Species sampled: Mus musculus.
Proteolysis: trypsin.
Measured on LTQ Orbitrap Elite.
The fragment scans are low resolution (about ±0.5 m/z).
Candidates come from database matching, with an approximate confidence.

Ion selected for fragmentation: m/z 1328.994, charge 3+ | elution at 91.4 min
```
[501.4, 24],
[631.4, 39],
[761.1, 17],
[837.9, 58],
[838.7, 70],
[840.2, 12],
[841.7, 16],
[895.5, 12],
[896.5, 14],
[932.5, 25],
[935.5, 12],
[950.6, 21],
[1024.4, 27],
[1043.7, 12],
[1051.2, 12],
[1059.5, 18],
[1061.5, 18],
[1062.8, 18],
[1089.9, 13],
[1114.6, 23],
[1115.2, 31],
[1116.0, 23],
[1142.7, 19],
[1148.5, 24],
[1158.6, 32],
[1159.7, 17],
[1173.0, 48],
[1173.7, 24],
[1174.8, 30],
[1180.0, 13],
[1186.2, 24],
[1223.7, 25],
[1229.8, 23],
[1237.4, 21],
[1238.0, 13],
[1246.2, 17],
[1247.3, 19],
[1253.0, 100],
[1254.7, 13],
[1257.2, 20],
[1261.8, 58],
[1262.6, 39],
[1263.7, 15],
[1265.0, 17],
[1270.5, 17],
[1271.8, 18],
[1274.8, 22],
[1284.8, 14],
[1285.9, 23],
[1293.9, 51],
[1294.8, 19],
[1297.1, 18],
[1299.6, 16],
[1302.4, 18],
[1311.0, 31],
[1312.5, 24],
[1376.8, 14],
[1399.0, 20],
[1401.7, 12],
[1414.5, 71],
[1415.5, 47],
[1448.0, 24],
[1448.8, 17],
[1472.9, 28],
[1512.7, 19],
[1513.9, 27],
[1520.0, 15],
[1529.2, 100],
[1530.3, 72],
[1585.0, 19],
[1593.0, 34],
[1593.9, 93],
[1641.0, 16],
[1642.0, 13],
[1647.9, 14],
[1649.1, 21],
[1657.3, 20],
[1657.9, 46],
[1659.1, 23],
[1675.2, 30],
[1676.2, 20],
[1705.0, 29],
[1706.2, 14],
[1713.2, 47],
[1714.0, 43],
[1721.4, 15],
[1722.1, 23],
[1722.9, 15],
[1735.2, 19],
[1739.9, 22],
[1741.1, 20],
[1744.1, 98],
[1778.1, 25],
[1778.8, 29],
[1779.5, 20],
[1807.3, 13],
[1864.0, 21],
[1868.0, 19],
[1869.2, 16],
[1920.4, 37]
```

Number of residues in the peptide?
It contains 34 residues.

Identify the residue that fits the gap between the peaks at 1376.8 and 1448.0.
The separation is 71.2, consistent with alanine (A) at residue mass 71.0.

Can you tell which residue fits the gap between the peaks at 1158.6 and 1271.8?
For a gap of 113.2, the match is leucine or isoleucine (L/I), with residue mass 113.1.

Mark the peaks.
501.4: y4 | 932.5: y7 +RC(cam)D | 1061.5: y8 +E | 1261.8: y10 +AE | 631.4: y10^2 | 1376.8: y11 +D | 1448.0: y12 +A | 895.5: y15^2 +DNL | 1024.4: y17^2 +EQ | 1059.5: y18^2 +A | 1173.0: y20^2 +VQ | 1237.4: y21^2 +Q | 1293.9: y22^2 +L | 1414.5: y24^2 +LQ | 1529.2: y26^2 +ND | 1593.0: y27^2 +K | 1657.3: y28^2 +E | 1721.4: y29^2 +Q | 1778.1: y30^2 +L | 1223.7: y31^3 +L | 1043.7: b9 | 1158.6: b10 +D | 1271.8: b11 +L | 1512.7: b13 +QL | 1641.0: b14 +Q | 1739.9: b15 +V | 1868.0: b16 +Q | 1807.3: b31^2 | 1920.4: b33^2 +LI | 1254.7: b11-NH3 | 1159.7: b10 M+1 | 1262.6: y10 M+1 | 1448.8: y12 M+1 | 1642.0: b14 M+1 | 1741.1: b15 M+1 | 1869.2: b16 M+1

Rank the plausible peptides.
MVSLLQEKNDLQLQVQAEQDNLADAEERC(cam)DQLIK
Probability: 99%

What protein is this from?
Myosin-7 (Myh7, Q91Z83), residues 877 to 910.

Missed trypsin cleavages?
n = 2; after K8 and R28.